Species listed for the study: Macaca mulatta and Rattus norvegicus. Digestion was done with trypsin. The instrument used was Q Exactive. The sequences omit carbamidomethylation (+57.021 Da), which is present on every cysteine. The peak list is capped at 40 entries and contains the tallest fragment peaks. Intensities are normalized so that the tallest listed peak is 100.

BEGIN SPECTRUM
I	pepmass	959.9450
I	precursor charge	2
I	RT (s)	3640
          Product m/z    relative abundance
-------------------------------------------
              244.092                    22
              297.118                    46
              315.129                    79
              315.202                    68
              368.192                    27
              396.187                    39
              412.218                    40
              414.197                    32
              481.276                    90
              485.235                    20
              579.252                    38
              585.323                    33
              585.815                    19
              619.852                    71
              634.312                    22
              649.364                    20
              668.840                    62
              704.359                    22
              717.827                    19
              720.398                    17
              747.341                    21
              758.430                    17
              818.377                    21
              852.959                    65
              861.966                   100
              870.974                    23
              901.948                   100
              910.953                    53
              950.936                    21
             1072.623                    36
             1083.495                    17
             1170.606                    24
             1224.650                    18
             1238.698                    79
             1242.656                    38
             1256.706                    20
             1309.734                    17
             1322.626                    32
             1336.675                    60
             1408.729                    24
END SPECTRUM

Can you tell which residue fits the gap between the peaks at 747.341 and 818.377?
The spacing comes out at 71.036. That corresponds to alanine (A), residue mass 71.037.

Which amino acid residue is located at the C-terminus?
Lysine (K)

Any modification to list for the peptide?
Yes, this peptide has phosphorylation on S7 and phosphorylation on S15.

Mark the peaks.
315.202 [y3], 579.252 [y5], 747.341 [y7], 818.377 [y8], 1170.606 [y11], 717.827 [y13++], 244.092 [b2], 315.129 [b3], 414.197 [b4], 485.235 [b5], 481.276 [y5-H3PO4], 649.364 [y7-H3PO4], 720.398 [y8-H3PO4], 1072.623 [y11-H3PO4], 1336.675 [y13-H3PO4], 668.840 [y13-H3PO4++], 704.359 [y14-H3PO4++], 297.118 [b3-H2O], 396.187 [b4-H2O], 1083.495 [b10-H2O], 1242.656 [b13-H3PO4], 1322.626 [b13-H2O], 910.953 [precursor-H3PO4++], 950.936 [precursor-H2O++]

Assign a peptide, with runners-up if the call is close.
- ENAVAPS[+79.9663]PVRAPAPS[+79.9663]PAK - 0.99

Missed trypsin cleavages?
n = 1; after R10.

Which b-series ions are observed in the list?
b2, b3, b4 and b5.